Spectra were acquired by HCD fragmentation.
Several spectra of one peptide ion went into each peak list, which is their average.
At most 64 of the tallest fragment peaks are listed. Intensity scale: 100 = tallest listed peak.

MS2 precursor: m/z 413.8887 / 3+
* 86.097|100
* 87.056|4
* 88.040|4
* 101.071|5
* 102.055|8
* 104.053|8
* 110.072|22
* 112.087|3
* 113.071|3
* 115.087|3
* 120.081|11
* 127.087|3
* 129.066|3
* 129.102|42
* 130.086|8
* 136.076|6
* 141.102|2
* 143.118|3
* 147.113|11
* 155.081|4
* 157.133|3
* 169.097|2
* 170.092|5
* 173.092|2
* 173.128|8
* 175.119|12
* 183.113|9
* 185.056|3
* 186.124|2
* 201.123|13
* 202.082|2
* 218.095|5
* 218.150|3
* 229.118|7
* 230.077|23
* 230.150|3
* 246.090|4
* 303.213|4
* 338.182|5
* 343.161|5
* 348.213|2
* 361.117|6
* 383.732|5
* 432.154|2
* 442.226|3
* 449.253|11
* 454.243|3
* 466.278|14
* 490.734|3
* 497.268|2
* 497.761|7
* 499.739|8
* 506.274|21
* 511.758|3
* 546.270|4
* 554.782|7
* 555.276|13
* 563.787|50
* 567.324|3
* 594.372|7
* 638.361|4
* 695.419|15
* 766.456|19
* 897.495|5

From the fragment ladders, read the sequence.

A precursor at m/z 413.8887 with charge 3+ means a neutral mass of 1238.644 Da.

y-ion ladder, read starting at the C-terminus, from H2O plus a proton (19.018):
y1 147.113: +128.095 = K
y2 303.213: +156.100 = R
y3 466.278: +163.065 = Y
y4 594.372: +128.094 = K
y5 695.419: +101.047 = T
y6 766.456: +71.037 = A
y7 897.495: +131.039 = M
Step from the last y ion to MH+: 342.16 = a gap (residues unknown)

From the N-terminus, the b series, with one proton (1.007) as its origin:
b2 229.118: +228.111 = a gap that could be D + L/I, or E + V, or M + P
b3 343.161: +114.043 = N

What the steps support is <228.111>NMATKYRK; they leave the rest open.

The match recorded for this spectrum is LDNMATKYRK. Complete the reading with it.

228.111: LD, 228.111 by calculation
Peptide mass: 1238.644 Da (calculated).

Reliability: 0.99
Annotated peaks:
mz,ion
147.113,y1
303.213,y2
466.278,y3
594.372,y4
695.419,y5
348.213,y5++
766.456,y6
383.732,y6++
897.495,y7
449.253,y7++
506.274,y8++
563.787,y9++
229.118,b2
343.161,b3
129.102,y1-H2O
130.086,y1-NH3
497.268,y8-H2O++
497.761,y8-NH3++
554.782,y9-H2O++
555.276,y9-NH3++
201.123,a2
155.081,internal AT-H2O
173.092,internal AT
202.082,internal DN-CO
218.095,internal NM-CO
230.077,internal DN
230.150,internal TK
246.090,internal NM
361.117,internal DNM
432.154,internal DNMA
86.097,L/I immonium
87.056,N immonium
88.040,D immonium
104.053,M immonium
112.087,R-NH3 immonium
136.076,Y immonium